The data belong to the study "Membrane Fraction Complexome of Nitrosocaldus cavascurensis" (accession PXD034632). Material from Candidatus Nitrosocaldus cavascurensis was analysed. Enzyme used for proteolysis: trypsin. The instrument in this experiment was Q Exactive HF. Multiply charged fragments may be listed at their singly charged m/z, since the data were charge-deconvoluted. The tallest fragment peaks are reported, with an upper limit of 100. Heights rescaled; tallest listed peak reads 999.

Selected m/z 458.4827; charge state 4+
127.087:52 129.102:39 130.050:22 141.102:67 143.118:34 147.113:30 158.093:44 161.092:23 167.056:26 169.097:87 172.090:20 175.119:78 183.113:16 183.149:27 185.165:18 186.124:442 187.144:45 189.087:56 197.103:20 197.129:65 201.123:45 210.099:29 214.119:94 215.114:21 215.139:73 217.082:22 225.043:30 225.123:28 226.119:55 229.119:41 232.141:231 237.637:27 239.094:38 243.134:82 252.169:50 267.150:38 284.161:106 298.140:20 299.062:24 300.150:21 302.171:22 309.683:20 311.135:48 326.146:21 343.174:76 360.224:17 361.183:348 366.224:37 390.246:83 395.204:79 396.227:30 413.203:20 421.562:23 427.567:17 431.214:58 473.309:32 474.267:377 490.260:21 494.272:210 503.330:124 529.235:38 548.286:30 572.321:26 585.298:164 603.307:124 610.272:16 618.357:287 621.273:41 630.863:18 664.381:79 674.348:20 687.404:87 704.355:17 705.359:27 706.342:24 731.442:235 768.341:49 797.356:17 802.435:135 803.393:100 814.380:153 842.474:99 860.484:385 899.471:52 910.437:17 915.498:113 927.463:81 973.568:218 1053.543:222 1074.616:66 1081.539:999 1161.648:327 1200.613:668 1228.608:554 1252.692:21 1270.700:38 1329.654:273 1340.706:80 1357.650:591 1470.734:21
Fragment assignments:
- y1 +R, 175.119
- y2 +G, 232.141
- y3 +E, 361.183
- y4 +L, 474.267
- y4++, 237.637
- y5 +E, 603.307
- b5, 529.235
- b7 +ER, 814.380
- b8 +I, 927.463
- b10 +PG, 1081.539
- b11 +F, 1228.608
- b12 +E, 1357.650
- b13 +L, 1470.734
- y1-NH3, 158.093
- y2-NH3, 215.114
- y3-H2O, 343.174
- y3-H2O++, 172.090
- y5-H2O, 585.298
- b2-NH3, 197.103
- b7-NH3, 797.356
- b8-NH3, 910.437
- a8, 899.471
- a10, 1053.543
- a11, 1200.613
- a12, 1329.654
Hits:
1. GRGEEERIPGFELEGR	99%
Chemical formula: C77H123N25O27
Monoisotopic mass: 1829.9020 Da
Matched intensity: 50%
Cleavages seen: 9 of 15
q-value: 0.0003
Source protein: NADH-quinone oxidoreductase subunit D (nuoD, A0A2K5AP99)
Protein positions: 10-25
Taxon: Candidatus Nitrosocaldus
Precursor neutral mass: 1829.902 Da
Order not shown by the fragments: G1-E5, E6-R7, P9-G10